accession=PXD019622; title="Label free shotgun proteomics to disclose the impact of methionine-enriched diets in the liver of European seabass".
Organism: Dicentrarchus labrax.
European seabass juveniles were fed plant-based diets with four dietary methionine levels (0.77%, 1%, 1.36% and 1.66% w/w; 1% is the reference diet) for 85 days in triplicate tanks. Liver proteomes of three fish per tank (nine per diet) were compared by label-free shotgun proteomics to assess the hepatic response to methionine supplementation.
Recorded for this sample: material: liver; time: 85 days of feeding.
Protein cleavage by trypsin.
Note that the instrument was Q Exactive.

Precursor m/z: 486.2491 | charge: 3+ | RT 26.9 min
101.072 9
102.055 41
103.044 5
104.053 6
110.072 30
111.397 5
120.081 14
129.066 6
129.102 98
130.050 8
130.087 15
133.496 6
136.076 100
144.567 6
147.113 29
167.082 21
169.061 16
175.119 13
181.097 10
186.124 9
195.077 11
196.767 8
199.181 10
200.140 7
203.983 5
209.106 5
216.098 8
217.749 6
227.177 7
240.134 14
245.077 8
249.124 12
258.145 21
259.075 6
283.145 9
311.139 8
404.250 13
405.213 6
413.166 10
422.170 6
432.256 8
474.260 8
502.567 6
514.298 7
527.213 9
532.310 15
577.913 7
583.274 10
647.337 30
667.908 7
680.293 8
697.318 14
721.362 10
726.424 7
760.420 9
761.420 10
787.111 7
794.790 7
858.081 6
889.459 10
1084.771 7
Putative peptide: KEFYELDQKEK
Match probability: 0.99
Other possibilities: none close
Modified residues: none | Monoisotopic mass: 1455.7246 Da | Precursor mass error: +0.6 ppm | Organism: Dicentrarchus labrax
Fragment matches:
* 136.076 = Imm-Y
* 129.102 = y1-H2O+
* 102.055 = Imm-E
* 647.337 = y5+
* 147.113 = y1+
* 258.145 = b2+
* 532.310 = y4+
* 130.087 = y1-NH3+
* 697.318 = b5+
* 240.134 = b2-H2O+
* 120.081 = Imm-F
* 404.250 = y3+
* 889.459 = y7+
* 760.420 = y6+
* 101.072 = Imm-Q
* 680.293 = b5-NH3+
* 514.298 = y4-H2O+
* 405.213 = b3+